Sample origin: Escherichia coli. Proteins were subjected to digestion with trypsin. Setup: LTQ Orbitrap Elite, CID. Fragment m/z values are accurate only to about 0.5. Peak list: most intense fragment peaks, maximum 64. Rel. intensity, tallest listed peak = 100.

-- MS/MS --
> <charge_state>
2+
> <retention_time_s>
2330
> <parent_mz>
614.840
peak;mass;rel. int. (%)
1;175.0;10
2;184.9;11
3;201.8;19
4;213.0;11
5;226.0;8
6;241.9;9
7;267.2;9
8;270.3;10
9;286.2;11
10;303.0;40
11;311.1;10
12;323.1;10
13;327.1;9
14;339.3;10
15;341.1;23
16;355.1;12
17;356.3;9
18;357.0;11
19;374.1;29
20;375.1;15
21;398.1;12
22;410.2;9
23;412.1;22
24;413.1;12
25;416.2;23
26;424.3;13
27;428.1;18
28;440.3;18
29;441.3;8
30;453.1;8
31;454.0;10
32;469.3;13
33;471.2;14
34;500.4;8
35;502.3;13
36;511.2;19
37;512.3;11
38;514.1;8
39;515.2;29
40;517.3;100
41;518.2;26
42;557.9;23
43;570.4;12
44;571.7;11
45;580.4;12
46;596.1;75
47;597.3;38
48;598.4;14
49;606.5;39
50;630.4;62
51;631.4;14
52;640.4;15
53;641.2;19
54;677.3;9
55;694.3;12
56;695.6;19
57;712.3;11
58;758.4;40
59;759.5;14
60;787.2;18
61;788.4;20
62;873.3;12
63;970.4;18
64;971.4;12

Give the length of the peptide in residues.
Its length is 11 residues.

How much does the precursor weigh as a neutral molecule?
Neutral mass: 1227.665 Da; formula: (m/z − 1.00728) × 2.

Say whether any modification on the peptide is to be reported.
No modifications to list.

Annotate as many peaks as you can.
| m/z | ion |
|---|---|
| 175.0 | y1 |
| 303.0 | y2 |
| 416.2 | y3 |
| 453.1 | b5-H2O |
| 471.2 | b5 |
| 517.3 | y4 |
| 518.2 | y4+i |
| 557.9 | y10^2 |
| 630.4 | y5 |
| 631.4 | y5+i |
| 694.3 | b7-H2O |
| 712.3 | b7 |
| 758.4 | y6 |
| 759.5 | y6+i |
| 970.4 | y8 |
| 971.4 | y8+i |

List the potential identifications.
NSGPDKLTLQR
Match probability: 99%

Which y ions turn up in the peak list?
y1, y2, y3, y4, y5, y6, y8 and y10.